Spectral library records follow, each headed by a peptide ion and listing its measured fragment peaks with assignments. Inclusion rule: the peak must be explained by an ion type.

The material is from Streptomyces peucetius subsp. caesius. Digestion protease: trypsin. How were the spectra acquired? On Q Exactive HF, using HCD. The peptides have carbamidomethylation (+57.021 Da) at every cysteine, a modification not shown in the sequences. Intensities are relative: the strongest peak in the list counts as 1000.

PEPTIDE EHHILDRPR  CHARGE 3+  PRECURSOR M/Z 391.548
84.04[44] "immonium E-H2O", 86.10[205] "immonium L/I"
110.07[1000] "immonium H", 112.09[78] "immonium R-NH3"
157.11[39] "y1-H2O", 175.12[161] "y1"
214.64[242] "y3++", 223.16[376] "int(HI-CO)"
249.10[334] "b2-H2O", 251.15[194] "int(HI)"
254.16[79] "y2-H2O", 267.11[169] "b2"
272.17[122] "y2", 302.85[151] "y7+++"
328.70[115] "y5++", 385.24[395] "y6++"
385.55[269] "precursor-H2O+++", 386.16[172] "b3-H2O"
411.25[67] "y3-NH3", 428.27[100] "y3"
445.25[73] "y7-NH3++", 453.77[628] "y7++"
526.27[116] "y4-NH3", 639.35[132] "y5-NH3"
Estimated probability: 99%

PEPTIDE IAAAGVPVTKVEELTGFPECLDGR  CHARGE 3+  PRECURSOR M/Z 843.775
175.12[83] "y1", 185.13[368] "b2"
197.13[163] "int(VP)", 199.11[60] "int(PE-CO)"
200.10[95] "int(AAG)", 201.12[63] "int(VT)"
215.14[72] "int(LT)", 227.10[71] "int(PE)"
228.13[75] "int(AGV)", 230.15[185] "int(TK)"
232.14[483] "y2", 254.15[69] "int(GVP)"
256.17[278] "b3", 271.14[163] "int(AAAG)"
298.18[115] "int(PVT)", 299.17[198] "int(AAGV)"
325.19[86] "int(AGVP)", 347.17[58] "y3"
356.23[119] "a5", 384.22[136] "b5"
423.69[176] "y7++", 426.27[158] "int(PVTK)"
455.30[165] "a6", 483.29[208] "b6"
525.34[119] "int(PVTKV)", 620.28[159] "y5"
654.38[73] "int(PVTKVE)", 749.32[79] "y6"
846.38[1000] "y7", 993.45[151] "y8"
1024.01[111] "y18++", 1050.47[474] "y9"
1151.51[333] "y10", 1264.60[156] "y11"
1522.69[187] "y13", 1621.76[122] "y14"
Estimated probability: 99%

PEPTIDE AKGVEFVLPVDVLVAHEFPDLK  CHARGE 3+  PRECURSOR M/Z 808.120
169.13[149] "int(PV-CO)", 183.11[99] "b2-NH3"
197.13[147] "int(PV)", 200.14[356] "b2"
213.09[111] "int(PD)", 219.15[114] "int(FV-CO)"
242.19[128] "y2-H2O", 247.15[156] "int(FV)"
249.12[99] "int(EF-CO)", 257.16[87] "b3"
260.20[1000] "y2", 267.11[73] "int(HE)"
277.12[273] "int(EF)", 285.19[122] "int(KGV)"
286.14[232] "int(GVE)", 312.16[602] "int(PVD)"
328.24[165] "a4", 338.15[120] "int(AHE)"
356.23[112] "b4", 358.18[97] "int(VEF-H2O)"
376.19[296] "int(VEF)", 411.22[264] "int(PVDV)"
425.24[76] "int(LPVD)", 433.21[156] "int(GVEF)"
437.22[73] "int(VAHE)", 443.23[75] "y7++"
472.28[521] "y4", 485.27[94] "b5"
524.31[221] "int(PVDVL)", 619.35[274] "y5"
623.38[102] "int(PVDVLV)", 632.35[112] "b6"
731.41[254] "b7", 748.39[177] "y6"
789.93[242] "y14++", 844.49[461] "b8"
846.47[130] "y15++", 885.45[323] "y7"
956.48[421] "y8", 1055.55[332] "y9"
1155.64[214] "b11", 1168.64[224] "y10"
1382.73[141] "y12", 1578.86[595] "y14"
Estimated probability: 99%

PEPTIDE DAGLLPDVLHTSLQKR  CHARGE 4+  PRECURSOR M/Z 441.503
143.12[349] "int(GL-CO)", 158.09[55] "y1-NH3"
159.08[1000] "a2", 171.11[168] "int(GL)"
175.12[323] "y1", 185.09[90] "int(PD-CO)"
187.07[423] "b2", 201.12[46] "int(SL)"
213.09[482] "int(PD)", 223.15[64] "int(LH-CO)"
244.09[248] "b3", 251.15[140] "int(LH)"
312.15[414] "int(PDV)", 326.17[68] "int(LPD)"
329.18[65] "int(SLQ)", 425.24[100] "int(LPDV)"
426.25[258] "y7-H2O++", 431.27[75] "y3"
431.91[160] "y11+++", 435.25[201] "y7++"
491.79[44] "y8++", 532.32[46] "y9-H2O++"
541.33[109] "y9++", 544.35[79] "y4"
562.30[57] "int(PDVLH)", 589.83[75] "y10-H2O++"
598.84[149] "y10++", 631.39[232] "y5"
638.37[93] "y11-H2O++", 647.37[465] "y11++"
732.44[470] "y6", 851.48[91] "y7-H2O"
869.49[435] "y7", 982.57[158] "y8"
Estimated probability: 99%

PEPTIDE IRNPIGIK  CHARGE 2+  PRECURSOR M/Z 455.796
70.07[247] "immonium P", 84.08[408] "immonium K-NH3"
86.10[1000] "immonium L/I", 112.09[41] "immonium R-NH3"
129.10[578] "y1-H2O", 130.09[610] "y1-NH3"
143.12[126] "int(IG-CO)", 147.11[785] "y1"
171.11[48] "int(IG)", 253.17[130] "b2-NH3"
260.20[106] "y2", 270.19[52] "b2"
317.22[180] "y3", 367.21[44] "b3-NH3"
384.23[156] "b3", 447.29[41] "precursor-NH3++"
566.38[176] "a5", 594.37[159] "b5"
623.40[51] "a6", 641.40[38] "y6"
651.39[662] "b6", 736.48[299] "a7"
764.48[201] "b7"
Estimated probability: 99%

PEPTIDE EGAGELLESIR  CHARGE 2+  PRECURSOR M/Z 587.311
84.05[137] "immonium E-H2O", 86.10[1000] "immonium L/I"
101.07[154] "int(GA-CO)", 102.06[106] "a1"
129.07[54] "int(GA)", 158.09[73] "y1-NH3"
159.08[56] "a2", 169.06[144] "b2-H2O"
175.12[520] "y1", 186.09[58] "int(GAG)"
187.07[370] "b2", 201.12[86] "int(SI)"
240.10[98] "b3-H2O", 258.11[163] "b3"
297.12[95] "b4-H2O", 300.15[62] "int(GEL)"
315.13[59] "b4", 375.24[205] "y3"
426.16[160] "b5-H2O", 504.28[334] "y4"
617.36[422] "y5", 730.45[326] "y6"
859.49[101] "y7", 916.51[116] "y8"
Estimated probability: 99%